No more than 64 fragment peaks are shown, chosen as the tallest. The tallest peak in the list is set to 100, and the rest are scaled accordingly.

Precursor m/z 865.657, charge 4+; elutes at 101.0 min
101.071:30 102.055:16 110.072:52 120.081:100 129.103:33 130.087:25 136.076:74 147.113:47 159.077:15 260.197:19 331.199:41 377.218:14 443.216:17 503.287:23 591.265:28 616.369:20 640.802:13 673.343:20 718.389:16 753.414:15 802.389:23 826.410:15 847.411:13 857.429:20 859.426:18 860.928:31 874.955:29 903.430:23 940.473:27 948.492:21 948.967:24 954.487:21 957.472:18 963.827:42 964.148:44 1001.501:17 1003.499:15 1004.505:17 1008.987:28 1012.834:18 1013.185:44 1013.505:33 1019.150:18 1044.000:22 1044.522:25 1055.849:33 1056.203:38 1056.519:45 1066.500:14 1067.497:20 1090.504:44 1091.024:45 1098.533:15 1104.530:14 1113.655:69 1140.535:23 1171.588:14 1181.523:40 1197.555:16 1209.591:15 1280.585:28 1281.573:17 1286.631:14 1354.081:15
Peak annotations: 147.11 y1 +K, 331.20 y3 +PS, 503.29 y5 +TA, 616.37 y6 +I, 753.41 y7 +H, 377.22 y7++, 1171.59 y11, 1286.63 y12 +D, 826.41 y15++ +DHL, 957.47 y17++ +YV, 1008.99 y18++ +C, 1090.50 y19++ +Y, 1197.56 y21++ +DV, 673.34 b6, 802.39 b7 +E, 903.43 b8 +T, 1066.50 b9 +Y, 1181.52 b10 +D, 591.27 b10++, 1280.59 b11 +V, 640.80 b11++, 1354.08 b23++, 129.10 y1-H2O, 130.09 y1-NH3, 948.97 y17-NH3++, 443.22 b8-H2O++, 101.07 Imm-Q, 102.06 Imm-E, 110.07 Imm-H, 120.08 Imm-F, 136.08 Imm-Y
Leading candidate: GFRSPQETYDVYCYVDHLDGDVFHITAPSK (firm)
Modified residues: none
Formula: C156H223N39O49S
Explained intensity: 51%
Bond coverage: 16 of 29
Observed mass: 3458.599 Da

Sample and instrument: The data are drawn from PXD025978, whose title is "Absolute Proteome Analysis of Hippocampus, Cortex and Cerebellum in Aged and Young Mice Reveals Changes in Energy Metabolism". Sample: Mus musculus. Digestion was done with trypsin. Mass spectrometer Q Exactive HF, fragmentation HCD.